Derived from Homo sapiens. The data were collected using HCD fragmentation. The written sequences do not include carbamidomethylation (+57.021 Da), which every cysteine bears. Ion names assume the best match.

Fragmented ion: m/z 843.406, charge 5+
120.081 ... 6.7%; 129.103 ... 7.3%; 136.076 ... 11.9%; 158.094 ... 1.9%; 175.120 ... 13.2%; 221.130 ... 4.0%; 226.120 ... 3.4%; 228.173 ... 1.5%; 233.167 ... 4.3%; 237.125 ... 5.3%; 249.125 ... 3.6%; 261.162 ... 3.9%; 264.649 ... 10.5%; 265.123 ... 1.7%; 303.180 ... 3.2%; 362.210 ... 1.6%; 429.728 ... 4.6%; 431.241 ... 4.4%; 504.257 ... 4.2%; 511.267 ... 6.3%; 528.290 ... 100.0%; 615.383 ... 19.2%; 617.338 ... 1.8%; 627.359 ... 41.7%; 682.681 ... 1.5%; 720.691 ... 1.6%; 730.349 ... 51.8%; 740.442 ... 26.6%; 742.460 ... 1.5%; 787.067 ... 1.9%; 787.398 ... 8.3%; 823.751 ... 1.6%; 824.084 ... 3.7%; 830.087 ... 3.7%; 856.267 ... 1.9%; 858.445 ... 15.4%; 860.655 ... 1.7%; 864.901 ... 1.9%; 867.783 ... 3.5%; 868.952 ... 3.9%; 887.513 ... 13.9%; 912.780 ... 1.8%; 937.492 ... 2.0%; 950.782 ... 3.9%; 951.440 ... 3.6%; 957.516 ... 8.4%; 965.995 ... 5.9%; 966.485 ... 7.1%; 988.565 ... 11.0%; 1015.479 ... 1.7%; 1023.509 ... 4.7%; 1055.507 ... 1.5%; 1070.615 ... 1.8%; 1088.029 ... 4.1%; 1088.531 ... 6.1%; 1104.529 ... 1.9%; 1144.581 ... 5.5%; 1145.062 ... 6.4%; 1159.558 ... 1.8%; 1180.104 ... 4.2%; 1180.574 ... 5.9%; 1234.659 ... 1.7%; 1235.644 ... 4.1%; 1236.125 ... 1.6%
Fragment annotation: y1+ (175.12), y4+ (504.26), y6+ (730.35), y7+ (858.45), y7++ (429.73), y8+ (957.52), y9+ (1070.62), y10++ (617.34), y15++ (868.95), y16++ (937.49), y17++ (966.00), y18++ (1023.51), y18+++ (682.68), y19++ (1088.03), y20++ (1144.58), y21++ (1180.10), y21+++ (787.07), y1-NH3+ (158.09), immonium Y (136.08), y19++ M+1 (1088.53)
Sequences that fit:
1. [+42.0106]-PSSTDKPSGPWRDCLQALEDGHDTSSIYLVKPENTNR (90%)
Modifications: acetylation on the N-terminus
Molecular formula: C179H278N52O64S
Calculated monoisotopic mass: 4211.9818 Da
Matched intensity: 30%
Backbone bonds with an ion: 14 of 36
Source protein: Angiopoietin-related protein 2 (ANGPTL2, Q9UKU9)